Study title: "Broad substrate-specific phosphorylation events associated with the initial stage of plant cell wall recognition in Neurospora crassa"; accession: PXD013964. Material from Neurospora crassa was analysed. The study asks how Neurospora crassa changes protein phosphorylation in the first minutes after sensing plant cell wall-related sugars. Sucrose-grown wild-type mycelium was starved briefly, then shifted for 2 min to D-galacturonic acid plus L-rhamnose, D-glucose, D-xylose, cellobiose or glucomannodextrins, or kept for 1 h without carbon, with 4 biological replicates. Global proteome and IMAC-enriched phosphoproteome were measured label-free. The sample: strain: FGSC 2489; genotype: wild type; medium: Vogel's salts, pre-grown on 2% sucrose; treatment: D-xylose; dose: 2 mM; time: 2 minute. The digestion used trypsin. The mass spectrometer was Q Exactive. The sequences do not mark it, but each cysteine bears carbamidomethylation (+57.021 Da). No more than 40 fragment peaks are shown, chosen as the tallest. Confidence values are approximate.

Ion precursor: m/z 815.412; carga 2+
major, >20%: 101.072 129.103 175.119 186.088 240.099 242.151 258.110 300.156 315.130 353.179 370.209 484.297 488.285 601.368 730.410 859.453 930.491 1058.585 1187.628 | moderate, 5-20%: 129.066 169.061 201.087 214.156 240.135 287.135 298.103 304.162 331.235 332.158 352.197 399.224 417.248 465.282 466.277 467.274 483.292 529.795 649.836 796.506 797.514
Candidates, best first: {"ANEQEKAEELAIER": "99%"}
Modified residues: none
Chemical formula: C67H112N20O27
Share of listed intensity explained: 64%
Backbone bonds with an ion: 12 of 13
Source protein: DUF1682 domain-containing protein (NCU06200, Q7SBC3)
Order not fixed by the main ion series: A1-N2
Annotation: immonium Q 101.072, b(2)-NH3+ 169.061, y(1)+ 175.119, b(2)+ 186.088, int AE 201.087, int EQ-H2O 240.099, int EQ 258.110, a(3)+ 287.135, b(3)-NH3+ 298.103, y(2)+ 304.162, b(3)+ 315.130, y(3)+ 417.248, y(4)+ 488.285, y(9)++ 529.795, y(5)+ 601.368, y(11)-NH3++ 649.836, y(6)+ 730.410, y(7)+ 859.453, y(8)+ 930.491, y(9)+ 1058.585, y(10)+ 1187.628